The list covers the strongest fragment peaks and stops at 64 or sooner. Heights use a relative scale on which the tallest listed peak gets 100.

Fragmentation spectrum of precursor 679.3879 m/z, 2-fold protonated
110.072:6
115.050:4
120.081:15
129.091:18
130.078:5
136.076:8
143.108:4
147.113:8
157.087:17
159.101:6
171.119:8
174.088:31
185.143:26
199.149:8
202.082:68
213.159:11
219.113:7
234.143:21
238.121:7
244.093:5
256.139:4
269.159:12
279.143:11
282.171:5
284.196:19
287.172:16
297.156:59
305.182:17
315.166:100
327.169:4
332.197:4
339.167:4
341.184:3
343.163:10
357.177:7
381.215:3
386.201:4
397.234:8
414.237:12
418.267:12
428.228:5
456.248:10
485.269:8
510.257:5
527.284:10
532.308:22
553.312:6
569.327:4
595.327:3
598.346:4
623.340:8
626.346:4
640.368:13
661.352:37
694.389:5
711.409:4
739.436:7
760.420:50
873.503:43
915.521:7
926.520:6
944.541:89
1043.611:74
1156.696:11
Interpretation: NSIVALVENLASK
Match confidence: 0.99
Modifications: none
Chemical formula: C59H104N16O20
Monoisotopic mass: 1356.7613 Da
Bond coverage: 11 of 12
Species: Gallus gallus
Precursor neutral mass: 1356.761 Da
Order not shown by the fragments: N1-S2
Ions assigned:
  147.11 y1
  174.09 a2
  202.08 b2
  213.16 int(IV)
  234.14 y2
  244.09 int(EN)
  284.20 int(IVA)
  287.17 a3
  297.16 b3-H2O
  305.18 y3
  315.17 b3
  339.17 int(ENL-H2O)
  343.16 int(VEN)
  357.18 int(ENL)
  386.20 int(NLAS)
  414.24 b4
  418.27 y4
  456.25 int(LVEN)
  485.27 b5
  532.31 y5
  661.35 y6
  760.42 y7
  873.50 y8
  944.54 y9
  1043.61 y10
  1156.70 y11

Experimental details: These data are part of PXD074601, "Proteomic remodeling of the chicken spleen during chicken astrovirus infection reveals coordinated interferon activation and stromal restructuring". The analysed material came from Gallus gallus. Conditions of this sample: strain: specific-pathogen-free White Leghorn; material: spleen; time: 4 days post-infection. Digestion was done with trypsin. Which instrument? Q Exactive.